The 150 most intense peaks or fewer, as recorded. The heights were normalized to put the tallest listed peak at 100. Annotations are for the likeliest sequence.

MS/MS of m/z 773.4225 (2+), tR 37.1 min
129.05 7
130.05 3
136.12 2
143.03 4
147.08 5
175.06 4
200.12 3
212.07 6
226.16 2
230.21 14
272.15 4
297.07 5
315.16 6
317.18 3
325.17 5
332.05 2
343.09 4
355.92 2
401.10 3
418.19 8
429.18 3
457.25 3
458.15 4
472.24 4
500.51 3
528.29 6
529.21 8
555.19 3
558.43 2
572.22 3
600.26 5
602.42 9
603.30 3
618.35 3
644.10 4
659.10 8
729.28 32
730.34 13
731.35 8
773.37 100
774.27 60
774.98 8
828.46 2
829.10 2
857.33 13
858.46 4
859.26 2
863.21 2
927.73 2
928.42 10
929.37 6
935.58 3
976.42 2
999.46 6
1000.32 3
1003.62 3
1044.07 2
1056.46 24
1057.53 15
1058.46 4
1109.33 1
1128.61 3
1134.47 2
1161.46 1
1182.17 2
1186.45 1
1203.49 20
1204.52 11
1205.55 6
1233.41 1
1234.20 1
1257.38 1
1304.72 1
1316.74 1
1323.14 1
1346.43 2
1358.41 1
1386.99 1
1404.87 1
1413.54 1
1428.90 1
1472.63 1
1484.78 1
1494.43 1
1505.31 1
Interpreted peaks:
y1: 175.06
y3: 317.18
y4: 418.19
y7: 729.28
y8: 857.33
y8^2+: 429.18
y9: 928.42
y10: 999.46
y10^2+: 500.51
y11: 1056.46
y12: 1203.49
y12^2+: 602.42
y13: 1316.74
y13^2+: 659.10
b2: 143.03
b3: 230.21
b4: 343.09
b7: 618.35
b12: 1128.61
y4-NH3: 401.10
y12-NH3: 1186.45
b3-H2O: 212.07
b4-H2O: 325.17
b5-H2O: 472.24
b6-H2O: 529.21
b7-H2O: 600.26
a4: 315.16
y7 M+1: 730.34
y8 M+1: 858.46
y9 M+1: 929.37
y10 M+1: 1000.32
y11 M+1: 1057.53
y12 M+1: 1204.52
Possible identities:
1. AASIFGAAKPVDTAAR	99%
Modified residues: none | Chemical formula: C68H112N20O21 | Calculated mass: 1544.8311 Da | Precursor mass error: -0.4 ppm | Explained intensity: 48% | Cleavages seen: 11 of 15 | Measured neutral mass: 1544.830 Da | Residues the ladder does not order: P10-D12

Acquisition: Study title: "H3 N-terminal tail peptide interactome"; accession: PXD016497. The sample was obtained from Xenopus laevis. The enzyme used for digestion was trypsin. Tandem mass spectra were obtained on Orbitrap Fusion by means of HCD fragmentation. The fragment scans are low resolution (about ±0.5 m/z).